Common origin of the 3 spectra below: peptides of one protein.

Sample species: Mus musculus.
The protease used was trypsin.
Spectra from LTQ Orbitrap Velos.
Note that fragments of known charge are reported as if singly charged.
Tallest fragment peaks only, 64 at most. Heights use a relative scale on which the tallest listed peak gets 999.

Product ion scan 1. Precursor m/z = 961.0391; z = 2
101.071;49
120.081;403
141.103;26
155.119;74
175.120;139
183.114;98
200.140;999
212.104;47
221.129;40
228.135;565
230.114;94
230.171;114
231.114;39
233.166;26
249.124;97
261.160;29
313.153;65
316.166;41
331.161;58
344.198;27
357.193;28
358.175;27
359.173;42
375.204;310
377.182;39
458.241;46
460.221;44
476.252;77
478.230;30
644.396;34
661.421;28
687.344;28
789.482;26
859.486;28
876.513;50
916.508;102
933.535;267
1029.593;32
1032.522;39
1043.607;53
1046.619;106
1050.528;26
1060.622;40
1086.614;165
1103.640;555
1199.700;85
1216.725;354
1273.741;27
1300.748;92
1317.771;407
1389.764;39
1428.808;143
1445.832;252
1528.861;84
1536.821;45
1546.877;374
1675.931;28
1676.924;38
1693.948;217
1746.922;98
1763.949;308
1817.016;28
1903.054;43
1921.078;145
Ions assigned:
y1 +R	175.120
y3 +K(tmt)E	661.421
y4 +Q	789.482
y5 +S	876.513
y6 +G	933.535
y7 +L	1046.619
y8 +G	1103.640
y9 +L	1216.725
y10 +T	1317.771
y11 +Q	1445.832
y12 +T	1546.877
y13 +F	1693.948
b2 +NL	228.135
b3 +F	375.204
b4 +T	476.252
y3-NH3	644.396
y5-NH3	859.486
y6-NH3	916.508
y7-NH3	1029.593
y8-NH3	1086.614
y9-NH3	1199.700
y10-NH3	1300.748
y11-NH3	1428.808
y12-H2O	1528.861
y13-H2O	1675.931
y13-NH3	1676.924
b3-H2O	357.193
b3-NH3	358.175
b4-H2O	458.241
b6-H2O	687.344
a2	200.140
parent	1921.078
internal-TQ-H2O	212.104
internal-FT-CO	221.129
internal-TQ	230.114
internal-FT-H2O	231.114
internal-LF-CO	233.166
internal-FT	249.124
internal-LF	261.160
internal-TQT-H2O	313.153
internal-TQT	331.161
internal-FTQ-H2O	359.173
internal-FTQ	377.182
internal-FTQT	478.230
imm(Q)	101.071
imm(F)	120.081
intact tag	230.171
Best hit: NLFTQTLGLGSQK(tmt)ER (confidence 0.99)

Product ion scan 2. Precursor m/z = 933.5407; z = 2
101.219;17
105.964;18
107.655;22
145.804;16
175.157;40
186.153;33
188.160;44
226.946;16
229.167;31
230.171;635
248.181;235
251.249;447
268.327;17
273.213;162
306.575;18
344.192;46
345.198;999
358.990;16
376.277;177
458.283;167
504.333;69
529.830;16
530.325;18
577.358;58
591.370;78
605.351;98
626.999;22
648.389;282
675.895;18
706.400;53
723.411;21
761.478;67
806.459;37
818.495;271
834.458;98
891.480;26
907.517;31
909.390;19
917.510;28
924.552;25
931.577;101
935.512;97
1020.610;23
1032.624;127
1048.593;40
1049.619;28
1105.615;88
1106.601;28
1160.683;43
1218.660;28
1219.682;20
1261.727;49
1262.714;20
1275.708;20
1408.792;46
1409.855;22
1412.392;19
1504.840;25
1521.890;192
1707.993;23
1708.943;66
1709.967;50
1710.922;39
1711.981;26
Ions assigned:
y1 +K(tmt)	376.277
y2 +Q	504.333
y3 +S	591.370
y4 +G	648.389
y5 +L	761.478
y6 +G	818.495
y7 +L	931.577
y8 +T	1032.624
y9 +Q	1160.683
y10 +T	1261.727
y11 +F	1408.792
y12 +L	1521.890
b1 +(tmt)-N(deam)	345.198
b2 +L	458.283
b3 +F	605.351
b4 +T	706.400
b5 +Q	834.458
b6 +T	935.512
b7 +L	1048.593
b8 +G	1105.615
b10 +LG	1275.708
y12-NH3	1504.840
b6-H2O	917.510
a3	577.358
a5	806.459
a6	907.517
parent-H2O(2+)	924.552
intact tag	230.171
Best hit: (tmt)-N(deam)LFTQTLGLGSQK(tmt) (confidence 0.99)

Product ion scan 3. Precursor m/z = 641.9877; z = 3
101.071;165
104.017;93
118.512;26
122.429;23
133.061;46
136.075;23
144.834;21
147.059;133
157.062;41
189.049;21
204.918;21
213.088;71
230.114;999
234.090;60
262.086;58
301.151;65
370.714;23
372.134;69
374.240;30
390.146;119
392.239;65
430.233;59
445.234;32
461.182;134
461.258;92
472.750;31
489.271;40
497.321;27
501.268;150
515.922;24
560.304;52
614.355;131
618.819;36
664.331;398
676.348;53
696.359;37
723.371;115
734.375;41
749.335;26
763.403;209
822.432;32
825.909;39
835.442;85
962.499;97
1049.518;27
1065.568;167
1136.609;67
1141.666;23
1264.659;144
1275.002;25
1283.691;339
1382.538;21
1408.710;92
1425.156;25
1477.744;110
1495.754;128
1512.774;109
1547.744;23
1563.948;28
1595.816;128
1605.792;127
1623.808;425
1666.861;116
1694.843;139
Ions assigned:
y1 +N	133.061
y2 +P	230.114
y3 +A	301.151
b7	1065.568
b8 +A	1136.609
b9 +Q	1264.659
b10(2+) +S	676.348
b11 +G	1408.710
b12 +S	1495.754
b13 +Q	1623.808
b14 +A	1694.843
y2-NH3	213.088
b12-H2O	1477.744
b13-H2O	1605.792
a13	1595.816
imm(Q)	101.071
Best hit: (tmt)-REHANIDAQSGSQAPN (confidence 0.99)

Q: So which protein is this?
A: NAD-dependent protein deacetylase sirtuin-2 (Sirt2, Q8VDQ8).

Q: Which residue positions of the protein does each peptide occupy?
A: NLFTQTLGLGSQK (43-55), NLFTQTLGLGSQKER (43-57), REHANIDAQSGSQAPN (347-362).

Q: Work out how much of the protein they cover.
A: 31 of the 389 residues, or 8%.